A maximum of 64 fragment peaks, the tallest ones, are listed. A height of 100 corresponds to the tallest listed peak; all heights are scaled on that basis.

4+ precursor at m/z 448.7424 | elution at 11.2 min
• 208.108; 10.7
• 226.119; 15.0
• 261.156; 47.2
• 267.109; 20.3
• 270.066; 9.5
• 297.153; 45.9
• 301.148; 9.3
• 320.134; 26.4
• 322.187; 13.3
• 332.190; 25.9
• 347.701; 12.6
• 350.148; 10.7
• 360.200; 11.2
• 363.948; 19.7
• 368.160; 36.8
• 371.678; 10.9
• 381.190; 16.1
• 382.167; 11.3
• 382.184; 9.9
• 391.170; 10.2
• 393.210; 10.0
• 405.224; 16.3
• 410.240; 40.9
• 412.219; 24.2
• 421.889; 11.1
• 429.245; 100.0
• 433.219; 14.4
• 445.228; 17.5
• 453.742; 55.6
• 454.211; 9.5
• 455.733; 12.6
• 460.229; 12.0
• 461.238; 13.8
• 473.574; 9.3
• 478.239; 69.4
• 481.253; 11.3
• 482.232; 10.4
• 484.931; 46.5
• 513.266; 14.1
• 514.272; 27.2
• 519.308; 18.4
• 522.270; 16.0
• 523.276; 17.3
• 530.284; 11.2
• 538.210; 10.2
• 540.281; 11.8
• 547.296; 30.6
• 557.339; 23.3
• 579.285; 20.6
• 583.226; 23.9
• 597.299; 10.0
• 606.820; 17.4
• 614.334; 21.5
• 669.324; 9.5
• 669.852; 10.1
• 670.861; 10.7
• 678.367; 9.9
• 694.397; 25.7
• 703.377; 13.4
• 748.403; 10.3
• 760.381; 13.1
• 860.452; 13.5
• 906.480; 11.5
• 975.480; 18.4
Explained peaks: y2 261.156 | int. PQA 297.153 | int. AIH 322.187 | y3 332.190 | y6++ 347.701 | int. HPD 350.148 | y13++++ 363.948 | int. DHK 381.190 | y7++ 405.224 | int. LPQA 410.240 | y4-NH3 412.219 | y4 429.245 | y8-NH3++ 445.228 | y8++ 453.742 | int. PDHK 478.239 | y13+++ 484.931 | y9-H2O++ 513.266 | y9++ 522.270 | b5-H2O 547.296 | y5 557.339 | y11++ 614.334 | y12-NH3++ 669.852 | y12++ 678.367 | y6 694.397 | y8 906.480
Likeliest peptide: EPLPQAIHPDHKPANK (confidence 99%)
PTMs: none | Elemental formula: C80H126N24O23 | Monoisotopic mass: 1790.9428 Da | Mass error: -1.3 ppm | Cleavages seen: 11 of 15 | Protein's organism: Cicer arietinum | Peptide ends: one end was not made by the enzyme | Stretches of unproven order: E1-L3, A6-I7, N15-K16

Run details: For these measurements the instrument was timsTOF Pro.